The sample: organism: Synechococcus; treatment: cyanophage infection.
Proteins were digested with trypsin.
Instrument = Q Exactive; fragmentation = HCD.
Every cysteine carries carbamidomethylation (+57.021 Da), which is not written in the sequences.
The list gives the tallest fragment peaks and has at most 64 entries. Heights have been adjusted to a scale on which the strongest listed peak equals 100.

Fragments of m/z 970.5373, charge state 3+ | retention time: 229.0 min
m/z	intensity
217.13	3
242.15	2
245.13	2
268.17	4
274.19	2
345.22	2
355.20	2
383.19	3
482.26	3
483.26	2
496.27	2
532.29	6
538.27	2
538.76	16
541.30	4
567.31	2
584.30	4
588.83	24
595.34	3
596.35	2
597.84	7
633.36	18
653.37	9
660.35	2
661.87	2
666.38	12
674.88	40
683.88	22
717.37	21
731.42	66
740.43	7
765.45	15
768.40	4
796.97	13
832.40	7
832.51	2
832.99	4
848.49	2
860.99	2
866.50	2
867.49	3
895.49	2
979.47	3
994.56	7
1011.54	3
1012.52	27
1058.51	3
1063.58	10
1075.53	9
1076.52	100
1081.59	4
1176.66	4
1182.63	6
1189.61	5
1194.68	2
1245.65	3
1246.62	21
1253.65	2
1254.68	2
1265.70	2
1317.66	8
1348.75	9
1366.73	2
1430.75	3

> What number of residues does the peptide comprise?
It has 30 residues.

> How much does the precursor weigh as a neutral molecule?
Applying (m/z − 1.00728) × 3 yields 2908.590 Da.

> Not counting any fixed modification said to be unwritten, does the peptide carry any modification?
Yes. Present: deamidation on N23 and oxidation on M26.

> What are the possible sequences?
VPADVLAVTGASIATLLAGIPFN(deam)GPM(ox)AAVR, probability 85%; alternatively PVADVLAVTGASIATLLAGIPFN(deam)GPM(ox)AAVR, probability 10%
These differ by one swap of neighbours.

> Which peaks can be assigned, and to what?
internal PF-CO: 217.13
internal LAG: 242.15
internal PF: 245.13
b3: 268.17
y2: 274.19
y3: 345.22
a4: 355.20
b4: 383.19
b5: 482.26
internal PADVL: 496.27
y10^2: 538.76
y6-CH4SO: 596.35
y7-CH4SO: 653.37
y6: 660.35
b7: 666.38
y7: 717.37
b8: 765.45
y8-CH4SO: 768.40
y8: 832.40
b9-H2O: 848.49
b9: 866.50
y9: 979.47
b11: 994.56
y10-CH4SO: 1012.52
b12-H2O: 1063.58
y10: 1076.52
b12: 1081.59
b13-H2O: 1176.66
y12-CH4SO: 1182.63
y11: 1189.61
b13: 1194.68
y12: 1246.62
b14: 1265.70
y13: 1317.66
b15-H2O: 1348.75
y14: 1430.75